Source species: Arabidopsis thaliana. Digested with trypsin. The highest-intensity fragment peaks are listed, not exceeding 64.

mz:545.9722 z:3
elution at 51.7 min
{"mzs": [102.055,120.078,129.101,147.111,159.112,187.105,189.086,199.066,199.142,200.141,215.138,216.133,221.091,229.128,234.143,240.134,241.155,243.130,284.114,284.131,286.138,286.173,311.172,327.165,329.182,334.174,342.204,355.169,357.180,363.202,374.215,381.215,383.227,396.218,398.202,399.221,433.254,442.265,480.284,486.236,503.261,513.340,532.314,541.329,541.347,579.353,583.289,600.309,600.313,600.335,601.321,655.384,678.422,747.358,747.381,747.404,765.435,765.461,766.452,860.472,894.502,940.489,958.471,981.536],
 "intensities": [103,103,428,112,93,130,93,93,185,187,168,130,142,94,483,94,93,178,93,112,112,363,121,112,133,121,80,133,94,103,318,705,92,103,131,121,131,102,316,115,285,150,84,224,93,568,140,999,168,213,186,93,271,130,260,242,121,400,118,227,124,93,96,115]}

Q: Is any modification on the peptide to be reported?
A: No reportable modification.

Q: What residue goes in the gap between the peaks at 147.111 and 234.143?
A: With a residue mass of 87.032, serine (S) matches the gap of 87.032.

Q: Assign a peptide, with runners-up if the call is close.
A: AKEIVNSESVVVFSK
Certainty: 99%

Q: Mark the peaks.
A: imm. E (102.055), imm. F (120.078), y1-18 (129.101), y1 (147.111), b2 (200.141), y2-18 (216.133), y2 (234.143), b3-18 (311.172), b3 (329.182), int(EIV) (342.204), y3-18 (363.202), y3 (381.215), y7^2 (383.227), b4 (442.265), y4 (480.284), a5 (513.340), b5 (541.329), y5 (579.353), b6 (655.384), y6 (678.422), y7 (765.461), y8 (894.502), b9-18 (940.489), b9 (958.471), y9 (981.536)

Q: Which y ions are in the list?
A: y1, y2, y3, y4, y5, y6, y7, y8 and y9.

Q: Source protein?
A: Glutaredoxin-C2 (GRXC2, Q9FNE2), residues 6 to 20.